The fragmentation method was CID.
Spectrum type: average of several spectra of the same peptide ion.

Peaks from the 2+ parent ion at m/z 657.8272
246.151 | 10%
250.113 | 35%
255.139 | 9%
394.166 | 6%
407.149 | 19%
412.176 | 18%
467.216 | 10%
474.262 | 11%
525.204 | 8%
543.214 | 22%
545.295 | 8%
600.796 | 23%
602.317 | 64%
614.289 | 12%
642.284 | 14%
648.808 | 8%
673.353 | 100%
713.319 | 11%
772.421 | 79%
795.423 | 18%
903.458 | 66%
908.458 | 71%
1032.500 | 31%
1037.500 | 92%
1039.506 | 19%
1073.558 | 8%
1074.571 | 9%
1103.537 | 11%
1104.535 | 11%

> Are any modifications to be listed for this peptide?
No, none.

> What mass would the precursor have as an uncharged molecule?
Computed: 1313.640 Da. Method: (m/z − 1.00728) × 2.

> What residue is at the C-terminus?
It is arginine (R).

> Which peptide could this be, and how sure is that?
GGPAEMVAGALDAR [0.99]

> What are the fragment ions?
{"y7": 673.35, "y8": 772.42, "y9": 903.46, "y6": 602.32, "y10": 1032.50, "y12^2+": 600.80, "b6": 543.21, "b5": 412.18, "b7": 642.28, "a7": 614.29, "y11 isotope": 1104.54, "y4": 474.26, "y11": 1103.54, "b8": 713.32, "y2": 246.15, "precursor-18^2+": 648.81, "y5": 545.30, "b6-18": 525.20, "b5-18": 394.17}

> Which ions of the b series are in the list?
b5, b6, b7 and b8.